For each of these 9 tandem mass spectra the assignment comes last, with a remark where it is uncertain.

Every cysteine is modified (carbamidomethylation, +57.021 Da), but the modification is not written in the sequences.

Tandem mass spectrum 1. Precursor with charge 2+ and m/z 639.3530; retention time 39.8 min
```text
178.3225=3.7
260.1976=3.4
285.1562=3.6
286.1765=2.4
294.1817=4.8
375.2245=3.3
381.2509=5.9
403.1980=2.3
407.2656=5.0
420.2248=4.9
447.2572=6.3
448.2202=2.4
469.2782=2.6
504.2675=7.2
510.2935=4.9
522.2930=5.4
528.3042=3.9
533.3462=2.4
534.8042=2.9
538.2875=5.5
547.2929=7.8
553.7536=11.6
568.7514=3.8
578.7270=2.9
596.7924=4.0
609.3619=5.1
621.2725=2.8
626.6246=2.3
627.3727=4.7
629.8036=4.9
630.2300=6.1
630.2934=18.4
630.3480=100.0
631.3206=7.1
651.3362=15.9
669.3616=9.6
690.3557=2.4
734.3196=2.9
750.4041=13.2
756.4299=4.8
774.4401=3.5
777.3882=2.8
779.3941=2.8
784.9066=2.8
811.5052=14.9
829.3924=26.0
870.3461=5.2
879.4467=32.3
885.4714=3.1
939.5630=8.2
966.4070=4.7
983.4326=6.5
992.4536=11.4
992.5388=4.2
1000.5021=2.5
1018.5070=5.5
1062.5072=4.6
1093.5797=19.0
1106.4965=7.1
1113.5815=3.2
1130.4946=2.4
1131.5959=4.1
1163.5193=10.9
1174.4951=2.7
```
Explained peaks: 260.1976 (y2); 375.2245 (y3); 504.2675 (y4); 651.3362 (y5); 750.4041 (y6); 879.4467 (y7); 992.5388 (y8); 1093.5797 (y9); 547.2929 (y9^2); 286.1765 (b3); 528.3042 (b5); 627.3727 (b6); 774.4401 (b7); 1018.5070 (b9); 1131.5959 (b10); 538.2875 (y9-H2O^2); 381.2509 (b4-H2O); 510.2935 (b5-H2O); 609.3619 (b6-H2O); 756.4299 (b7-H2O); 885.4714 (b8-H2O); 1000.5021 (b9-H2O); 1113.5815 (b10-H2O); 630.3480 (parent-H2O^2)
Sequence: LATIEVFEDIK
Match probability: 0.99
Mass error: -0.0 ppm | Explained intensity: 53% | From protein: 4,4'-diapophytoene desaturase (4,4'-diaponeurosporene-forming) (crtN, Q99R76) | Protein positions: 407-417 | Neutral mass: 1276.691 Da | Order not shown by the fragments: L1-A2

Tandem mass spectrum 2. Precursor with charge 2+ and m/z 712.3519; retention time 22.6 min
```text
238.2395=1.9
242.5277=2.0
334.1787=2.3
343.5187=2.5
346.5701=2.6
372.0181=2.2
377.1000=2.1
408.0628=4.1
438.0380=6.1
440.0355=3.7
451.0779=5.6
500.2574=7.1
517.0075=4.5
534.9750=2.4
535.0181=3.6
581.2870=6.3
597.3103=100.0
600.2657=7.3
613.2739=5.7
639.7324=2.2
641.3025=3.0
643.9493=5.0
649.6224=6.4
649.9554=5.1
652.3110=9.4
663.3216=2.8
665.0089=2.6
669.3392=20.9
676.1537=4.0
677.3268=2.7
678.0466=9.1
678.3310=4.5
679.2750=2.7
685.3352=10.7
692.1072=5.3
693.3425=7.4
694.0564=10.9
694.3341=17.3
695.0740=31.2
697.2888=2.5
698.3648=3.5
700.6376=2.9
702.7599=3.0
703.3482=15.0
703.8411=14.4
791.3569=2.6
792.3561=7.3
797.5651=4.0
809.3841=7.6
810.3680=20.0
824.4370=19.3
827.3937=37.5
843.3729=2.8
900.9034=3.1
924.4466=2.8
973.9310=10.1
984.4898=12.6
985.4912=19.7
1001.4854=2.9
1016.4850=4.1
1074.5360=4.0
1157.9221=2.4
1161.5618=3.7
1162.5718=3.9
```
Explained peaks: 500.2574 (y4); 597.3103 (y5); 824.4370 (y7); 1074.5360 (y9); 1161.5618 (y10); 581.2870 (y10^2); 600.2657 (b5); 827.3937 (b7); 924.4466 (b8); 809.3841 (b7-H2O); 810.3680 (b7-NH3); 703.3482 (parent-H2O^2); 703.8411 (parent-NH3^2); 1162.5718 (y10 iso1)
Sequence: VYSSYINPPNNR
Match probability: 0.90
Mass error: +0.0 ppm | Explained intensity: 45% | From protein: ATP-dependent helicase (dnaQ, A0A068DYF6) | Protein positions: 37-48 | Neutral mass: 1422.689 Da | Order not shown by the fragments: V1-Y2, S4-Y5, I6-N7, P9-R12

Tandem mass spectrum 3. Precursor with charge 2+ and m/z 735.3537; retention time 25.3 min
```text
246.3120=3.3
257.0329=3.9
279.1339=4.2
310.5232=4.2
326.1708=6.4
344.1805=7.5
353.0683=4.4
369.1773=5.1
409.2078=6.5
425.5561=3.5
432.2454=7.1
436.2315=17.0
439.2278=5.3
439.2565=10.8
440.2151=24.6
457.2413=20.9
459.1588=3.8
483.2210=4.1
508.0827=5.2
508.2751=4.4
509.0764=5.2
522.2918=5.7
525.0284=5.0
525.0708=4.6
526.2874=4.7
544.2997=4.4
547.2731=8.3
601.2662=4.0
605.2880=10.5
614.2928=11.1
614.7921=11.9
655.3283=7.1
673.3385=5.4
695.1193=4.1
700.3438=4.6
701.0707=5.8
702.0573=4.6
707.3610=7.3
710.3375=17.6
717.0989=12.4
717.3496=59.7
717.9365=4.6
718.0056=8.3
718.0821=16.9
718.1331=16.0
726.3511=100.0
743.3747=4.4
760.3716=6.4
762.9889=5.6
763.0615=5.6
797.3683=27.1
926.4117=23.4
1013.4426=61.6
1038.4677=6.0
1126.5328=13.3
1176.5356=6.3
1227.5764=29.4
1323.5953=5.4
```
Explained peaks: 432.2454 (y4); 547.2731 (y5); 710.3375 (y6); 797.3683 (y7); 926.4117 (y8); 1013.4426 (y9); 1126.5328 (y10); 1227.5764 (y11); 614.2928 (y11^2); 344.1805 (b3); 544.2997 (b5); 673.3385 (b6); 760.3716 (b7); 1038.4677 (b9); 1323.5953 (b12); 605.2880 (y11-H2O^2); 326.1708 (b3-H2O); 439.2565 (b4-H2O); 526.2874 (b5-H2O); 655.3283 (b6-H2O); 1176.5356 (b11-H2O); 726.3511 (parent-H2O^2); 614.7921 (y11^2 iso1)
Sequence: LETLSESYDGVEK
Match probability: 0.99
Mass error: -0.3 ppm | Explained intensity: 56% | From protein: Ribonuclease Y (rny, P67277) | Protein positions: 447-459 | Neutral mass: 1468.693 Da | Order not shown by the fragments: L1-E2, G10-E12

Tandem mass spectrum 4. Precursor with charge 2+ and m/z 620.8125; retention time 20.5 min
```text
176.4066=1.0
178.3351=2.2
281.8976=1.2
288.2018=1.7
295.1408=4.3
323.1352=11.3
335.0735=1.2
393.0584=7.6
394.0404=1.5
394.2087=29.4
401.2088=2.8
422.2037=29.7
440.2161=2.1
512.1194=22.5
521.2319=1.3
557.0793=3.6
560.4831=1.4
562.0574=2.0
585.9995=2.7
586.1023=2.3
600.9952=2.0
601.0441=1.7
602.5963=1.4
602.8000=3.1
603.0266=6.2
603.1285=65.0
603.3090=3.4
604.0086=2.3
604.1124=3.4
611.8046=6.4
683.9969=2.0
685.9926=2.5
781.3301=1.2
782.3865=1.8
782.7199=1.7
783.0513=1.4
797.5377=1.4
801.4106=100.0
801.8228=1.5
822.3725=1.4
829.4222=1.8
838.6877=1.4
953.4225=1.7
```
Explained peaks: 288.2018 (y2); 603.3090 (y5); 801.4106 (y7); 401.2088 (y7^2); 440.2161 (b5); 953.4225 (b10); 323.1352 (b4-H2O); 422.2037 (b5-H2O); 611.8046 (parent-H2O^2)
Sequence: EPGGVPTGEEIR
Match probability: 0.90
Mass error: +0.7 ppm | Explained intensity: 46% | From protein: Thymidylate kinase (tmk, P65248) | Protein positions: 37-48 | Neutral mass: 1239.610 Da | Order not shown by the fragments: E1-V5, P6-T7, G8-E10, I11-R12

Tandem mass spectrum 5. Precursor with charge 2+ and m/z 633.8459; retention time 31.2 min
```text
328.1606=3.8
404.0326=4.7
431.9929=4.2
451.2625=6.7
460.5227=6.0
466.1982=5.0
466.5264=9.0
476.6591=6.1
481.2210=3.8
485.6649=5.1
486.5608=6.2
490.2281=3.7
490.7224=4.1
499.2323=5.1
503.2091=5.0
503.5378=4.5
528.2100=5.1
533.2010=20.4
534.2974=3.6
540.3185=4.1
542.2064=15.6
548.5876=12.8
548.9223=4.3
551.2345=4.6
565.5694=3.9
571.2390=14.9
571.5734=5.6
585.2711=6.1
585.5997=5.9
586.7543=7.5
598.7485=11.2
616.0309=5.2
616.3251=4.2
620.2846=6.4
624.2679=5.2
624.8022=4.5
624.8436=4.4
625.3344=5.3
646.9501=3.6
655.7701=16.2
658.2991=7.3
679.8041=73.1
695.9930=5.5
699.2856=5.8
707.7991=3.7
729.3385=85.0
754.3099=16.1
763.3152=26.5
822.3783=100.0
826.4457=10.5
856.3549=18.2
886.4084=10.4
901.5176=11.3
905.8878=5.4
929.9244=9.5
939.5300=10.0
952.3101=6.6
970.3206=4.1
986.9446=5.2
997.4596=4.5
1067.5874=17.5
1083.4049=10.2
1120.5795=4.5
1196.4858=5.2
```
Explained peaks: 540.3185 (y4); 826.4457 (y7); 939.5300 (y8); 1067.5874 (y9); 534.2974 (y9^2); 328.1606 (b3); 1120.5795 (b10); 624.8436 (parent-H2O^2); 625.3344 (parent-NH3^2)
Sequence: AQQINTAFFVK
Match probability: 0.90
Mass error: +0.3 ppm | Explained intensity: 9% | Neutral mass: 1265.677 Da | Order not shown by the fragments: A1-Q2, N5-A7, F8-V10

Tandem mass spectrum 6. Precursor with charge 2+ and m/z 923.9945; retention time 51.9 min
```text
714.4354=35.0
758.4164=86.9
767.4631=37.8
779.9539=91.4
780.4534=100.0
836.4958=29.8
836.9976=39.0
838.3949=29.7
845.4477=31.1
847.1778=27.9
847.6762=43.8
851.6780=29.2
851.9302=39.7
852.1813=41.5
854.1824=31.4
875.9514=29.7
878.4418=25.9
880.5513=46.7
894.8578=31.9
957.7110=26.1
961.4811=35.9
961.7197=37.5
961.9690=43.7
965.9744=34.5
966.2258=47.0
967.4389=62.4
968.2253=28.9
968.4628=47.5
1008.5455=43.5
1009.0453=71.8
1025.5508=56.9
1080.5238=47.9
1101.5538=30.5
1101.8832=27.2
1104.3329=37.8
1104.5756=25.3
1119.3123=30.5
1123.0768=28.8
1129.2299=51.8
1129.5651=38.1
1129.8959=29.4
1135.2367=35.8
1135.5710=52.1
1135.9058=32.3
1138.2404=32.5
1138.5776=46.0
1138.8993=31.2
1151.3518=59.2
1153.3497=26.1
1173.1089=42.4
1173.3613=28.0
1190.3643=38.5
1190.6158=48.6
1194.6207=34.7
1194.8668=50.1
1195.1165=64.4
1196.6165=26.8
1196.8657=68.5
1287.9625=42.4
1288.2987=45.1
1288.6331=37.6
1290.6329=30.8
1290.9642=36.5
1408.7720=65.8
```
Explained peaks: 838.3949 (y7); 967.4389 (y8); 1080.5238 (y9); 767.4631 (b8); 880.5513 (b9); 1408.7720 (b14); 1290.6329 (y11-H2O)
Sequence: AGIALLEVLEQDGVYEK
Match probability: 0.90
Mass error: +1.1 ppm | Explained intensity: 12% | From protein: Glutamate-1-semialdehyde 2,1-aminomutase 2 (hemL2, Q99T15) | Protein positions: 310-326 | Neutral mass: 1845.974 Da | Order not shown by the fragments: A1-V8, Q11-V14, Y15-K17

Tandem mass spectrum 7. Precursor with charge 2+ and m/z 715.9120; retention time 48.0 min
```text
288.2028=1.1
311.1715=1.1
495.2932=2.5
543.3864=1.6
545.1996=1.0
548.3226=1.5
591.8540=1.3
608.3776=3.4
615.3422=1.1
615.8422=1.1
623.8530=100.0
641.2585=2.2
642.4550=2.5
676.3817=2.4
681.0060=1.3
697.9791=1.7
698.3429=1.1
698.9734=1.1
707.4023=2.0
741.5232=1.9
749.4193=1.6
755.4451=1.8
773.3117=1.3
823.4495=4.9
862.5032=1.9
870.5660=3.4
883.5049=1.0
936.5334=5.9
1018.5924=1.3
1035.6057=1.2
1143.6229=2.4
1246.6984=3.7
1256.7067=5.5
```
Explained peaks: 288.2028 (y2); 548.3226 (y4); 676.3817 (y5); 823.4495 (y6); 936.5334 (y7); 1035.6057 (y8); 1246.6984 (y10); 623.8530 (y10^2); 495.2932 (b5); 608.3776 (b6); 755.4451 (b7); 883.5049 (b8); 1143.6229 (b10); 1256.7067 (b11); 591.8540 (y10-CH4SO^2); 615.3422 (y10-NH3^2); 707.4023 (parent-NH3^2); 311.1715 (internal PNV); 615.8422 (y10-NH3^2 iso1)
Sequence: AIPNVLFQM[+15.9949]LLR
Match probability: 0.99
Mass error: -1.5 ppm | Explained intensity: 86% | From protein: Pyruvate carboxylase (pycA, A0A0H3JRU9) | Protein positions: 603-614 | Neutral mass: 1429.809 Da | Order not shown by the fragments: A1-I2, P3-N4, M9-L10

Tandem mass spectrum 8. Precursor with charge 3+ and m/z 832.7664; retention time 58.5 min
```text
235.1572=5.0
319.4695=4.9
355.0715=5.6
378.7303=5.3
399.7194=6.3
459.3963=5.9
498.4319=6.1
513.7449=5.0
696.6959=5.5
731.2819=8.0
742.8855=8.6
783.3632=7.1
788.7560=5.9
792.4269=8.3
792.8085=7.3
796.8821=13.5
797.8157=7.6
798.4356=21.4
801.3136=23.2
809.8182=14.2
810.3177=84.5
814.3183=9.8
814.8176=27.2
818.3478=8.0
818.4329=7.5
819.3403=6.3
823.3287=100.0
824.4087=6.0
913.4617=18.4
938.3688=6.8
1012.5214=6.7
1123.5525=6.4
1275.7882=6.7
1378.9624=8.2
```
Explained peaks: 798.4356 (y8); 399.7194 (y8^2); 913.4617 (y9); 1012.5214 (y10); 818.4329 (b7); 1123.5525 (b10)
Sequence: ALEEVIYFASYVVVDPGPTGLEK
Match probability: 0.60
Lower-ranked matches: another sequence or form, 0.40
Neutral mass: 2495.277 Da

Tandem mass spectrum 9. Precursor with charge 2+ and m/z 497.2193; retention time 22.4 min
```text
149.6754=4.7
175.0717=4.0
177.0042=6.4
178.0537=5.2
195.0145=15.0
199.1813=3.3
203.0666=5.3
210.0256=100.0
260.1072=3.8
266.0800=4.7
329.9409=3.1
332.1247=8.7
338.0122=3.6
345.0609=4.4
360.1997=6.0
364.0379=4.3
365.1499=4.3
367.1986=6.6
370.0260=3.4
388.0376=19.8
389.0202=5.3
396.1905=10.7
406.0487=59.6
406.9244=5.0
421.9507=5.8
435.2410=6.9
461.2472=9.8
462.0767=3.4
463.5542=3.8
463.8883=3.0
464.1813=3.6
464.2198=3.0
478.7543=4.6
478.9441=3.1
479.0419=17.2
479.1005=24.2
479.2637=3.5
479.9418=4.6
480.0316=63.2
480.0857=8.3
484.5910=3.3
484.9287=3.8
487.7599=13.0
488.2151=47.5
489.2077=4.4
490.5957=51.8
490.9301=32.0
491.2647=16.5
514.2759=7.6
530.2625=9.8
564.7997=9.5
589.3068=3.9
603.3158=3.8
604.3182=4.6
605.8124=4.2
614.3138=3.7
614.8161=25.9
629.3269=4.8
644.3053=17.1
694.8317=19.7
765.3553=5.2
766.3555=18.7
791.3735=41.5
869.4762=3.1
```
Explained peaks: 367.1986 (y3); 530.2625 (y4); 644.3053 (y5); 791.3735 (y6); 396.1905 (y6^2); 203.0666 (b2); 464.1813 (b4); 332.1247 (b3-H2O); 175.0717 (a2); 488.2151 (parent-H2O^2)
Sequence: DSFNYGYK
Match probability: 0.99
Mass error: +0.1 ppm | Explained intensity: 19% | From protein: Immunoglobulin-binding protein Sbi (sbi, Q931F4) | Protein positions: 305-312 | Neutral mass: 992.424 Da | Order not shown by the fragments: D1-S2, G6-K8

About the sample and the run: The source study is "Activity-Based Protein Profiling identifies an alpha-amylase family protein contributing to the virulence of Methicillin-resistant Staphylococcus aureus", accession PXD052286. The sample comes from Staphylococcus aureus. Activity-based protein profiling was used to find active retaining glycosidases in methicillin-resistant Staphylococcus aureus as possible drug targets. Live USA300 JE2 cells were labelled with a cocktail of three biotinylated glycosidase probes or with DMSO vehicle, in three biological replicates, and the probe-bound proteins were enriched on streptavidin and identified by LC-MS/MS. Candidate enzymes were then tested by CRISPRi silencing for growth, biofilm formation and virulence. Sample details: strain: USA300 JE2; material: cells; medium: tryptic soy agar with 100 mM MgCl2; time: 24 h growth; extract: streptavidin enrichment of probe-labelled proteins. The peptides result from digestion with trypsin. Run on LTQ Orbitrap, fragmented with CID.